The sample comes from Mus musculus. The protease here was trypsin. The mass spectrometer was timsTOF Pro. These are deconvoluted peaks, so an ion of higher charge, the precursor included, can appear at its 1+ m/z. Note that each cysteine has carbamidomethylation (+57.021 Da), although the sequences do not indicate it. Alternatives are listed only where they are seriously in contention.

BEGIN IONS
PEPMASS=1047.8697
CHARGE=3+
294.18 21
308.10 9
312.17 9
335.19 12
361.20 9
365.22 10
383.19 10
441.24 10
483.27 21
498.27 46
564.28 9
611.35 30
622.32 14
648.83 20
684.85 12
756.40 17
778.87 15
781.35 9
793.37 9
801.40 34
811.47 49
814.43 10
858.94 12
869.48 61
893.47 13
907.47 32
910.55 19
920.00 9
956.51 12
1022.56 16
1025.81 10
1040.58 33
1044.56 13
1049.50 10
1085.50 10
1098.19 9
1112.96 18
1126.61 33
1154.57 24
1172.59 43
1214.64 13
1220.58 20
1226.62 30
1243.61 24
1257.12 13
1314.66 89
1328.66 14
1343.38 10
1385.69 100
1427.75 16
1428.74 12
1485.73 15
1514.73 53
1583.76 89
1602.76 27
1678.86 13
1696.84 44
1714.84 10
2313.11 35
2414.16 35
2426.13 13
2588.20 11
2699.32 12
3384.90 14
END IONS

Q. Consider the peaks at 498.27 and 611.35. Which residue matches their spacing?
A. Gap of 113.08 observed, consistent with residue mass 113.08 for leucine or isoleucine (L/I).

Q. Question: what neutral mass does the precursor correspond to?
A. 3140.587 Da, found by subtracting 1.00728 from the m/z and multiplying the difference by 3.

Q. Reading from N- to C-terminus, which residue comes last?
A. That is lysine (K).

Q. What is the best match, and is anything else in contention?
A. {"RTGPAATTLSDTAAAESLVDSSEVTVIGFFK": "99%"}

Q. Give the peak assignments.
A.
b15: 1385.69
b17-H2O: 1583.76
b14: 1314.66
b9: 869.48
b16: 1514.73
y7: 811.47
y4: 498.27
b18-H2O: 1696.84
b12: 1172.59
b25-H2O: 2414.16
b24-H2O: 2313.11
b17^2: 801.40
y10: 1126.61
b19^2: 907.47
y5: 611.35
b13-NH3: 1226.62
b12-H2O: 1154.57
b13: 1243.61
y2: 294.18
b5: 483.27
b14-H2O^2: 648.83
y8: 910.55
b8: 756.40
y13: 1427.75
y9-NH3: 1022.56
y12: 1328.66
b13^2: 622.32
b26-H2O^2: 1257.12
b15-NH3^2: 684.85
b10: 956.51
y15^2: 814.43
b18: 1714.84
y3: 441.24

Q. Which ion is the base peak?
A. m/z 1385.69 represents b15, namely the first 15 residues (RTGPAATTLSDTAAA), charge 1+.

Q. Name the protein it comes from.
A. Protein disulfide-isomerase (P4hb, P09103), residues 134 to 164.